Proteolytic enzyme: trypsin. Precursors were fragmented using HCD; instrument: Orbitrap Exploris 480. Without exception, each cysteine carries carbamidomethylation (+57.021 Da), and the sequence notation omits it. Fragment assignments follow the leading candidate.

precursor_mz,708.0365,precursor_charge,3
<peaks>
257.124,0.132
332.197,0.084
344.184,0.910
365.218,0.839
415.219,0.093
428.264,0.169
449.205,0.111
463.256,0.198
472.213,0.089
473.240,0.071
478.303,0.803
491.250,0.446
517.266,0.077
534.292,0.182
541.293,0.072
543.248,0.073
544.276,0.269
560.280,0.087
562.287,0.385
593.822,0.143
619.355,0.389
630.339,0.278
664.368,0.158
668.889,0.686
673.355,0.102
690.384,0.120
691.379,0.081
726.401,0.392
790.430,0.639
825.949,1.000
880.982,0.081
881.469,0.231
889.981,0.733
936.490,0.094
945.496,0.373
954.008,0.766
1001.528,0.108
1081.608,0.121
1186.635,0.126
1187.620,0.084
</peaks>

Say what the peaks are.
428.26 [y4]; 1081.61 [y10]; 619.36 [y11²⁺ +R]; 668.89 [y12²⁺ +V]; 726.40 [y13²⁺ +D]; 790.43 [y14²⁺ +Q]; 825.95 [y15²⁺ +A]; 889.98 [y16²⁺ +Q]; 954.01 [y17²⁺ +Q]; 472.21 [b4]; 543.25 [b5 +A]; 880.98 [y16-H2O²⁺]; 881.47 [y16-NH3²⁺]; 945.50 [y17-NH3²⁺]; 257.12 [internal QQ]

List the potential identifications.
SQQQAQDVRPQSEVLPVGR (prob. 0.99)